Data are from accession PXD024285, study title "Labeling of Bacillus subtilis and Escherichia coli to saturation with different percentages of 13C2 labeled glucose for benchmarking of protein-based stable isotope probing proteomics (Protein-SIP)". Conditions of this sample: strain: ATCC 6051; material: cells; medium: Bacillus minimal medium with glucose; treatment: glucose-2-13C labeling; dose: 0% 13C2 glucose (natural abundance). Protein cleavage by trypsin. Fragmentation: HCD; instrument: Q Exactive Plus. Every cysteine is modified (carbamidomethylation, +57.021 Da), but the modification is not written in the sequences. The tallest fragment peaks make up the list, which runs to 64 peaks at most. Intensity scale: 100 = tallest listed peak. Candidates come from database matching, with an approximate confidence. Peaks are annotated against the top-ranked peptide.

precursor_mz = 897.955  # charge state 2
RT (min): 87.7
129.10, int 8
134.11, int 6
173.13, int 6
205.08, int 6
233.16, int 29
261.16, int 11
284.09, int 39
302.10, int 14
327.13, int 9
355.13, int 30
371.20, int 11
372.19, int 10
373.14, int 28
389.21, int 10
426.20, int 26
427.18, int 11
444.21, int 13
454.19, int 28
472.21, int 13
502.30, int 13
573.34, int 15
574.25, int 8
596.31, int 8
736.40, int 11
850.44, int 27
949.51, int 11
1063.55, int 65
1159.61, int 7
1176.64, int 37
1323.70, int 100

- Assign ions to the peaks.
  261.16 y2 +NK; 389.21 y3 +Q; 502.30 y4 +I; 573.34 y5 +A; 736.40 y6 +Y; 850.44 y7 +N; 949.51 y8 +V; 1063.55 y9 +N; 1176.64 y10 +I; 1323.70 y11 +F; 302.10 b3 +EGD; 373.14 b4 +A; 472.21 b5 +V; 129.10 y1-H2O; 371.20 y3-H2O; 372.19 y3-NH3; 1159.61 y10-NH3; 284.09 b3-H2O; 355.13 b4-H2O; 454.19 b5-H2O; 444.21 a5

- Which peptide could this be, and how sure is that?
  - EGDAVFINVNYAIQNK - 99%

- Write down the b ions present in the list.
  b3, b4 and b5.

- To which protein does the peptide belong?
  Methionine-binding lipoprotein MetQ (metQ, O32167, Bacillus subtilis), residues 196 to 211.

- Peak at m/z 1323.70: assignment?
  Peak at m/z 1323.70, assigned y11: the last 11 residues (FINVNYAIQNK), charge 1+.

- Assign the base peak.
  m/z 1323.70 represents y11, namely the last 11 residues (FINVNYAIQNK), charge 1+.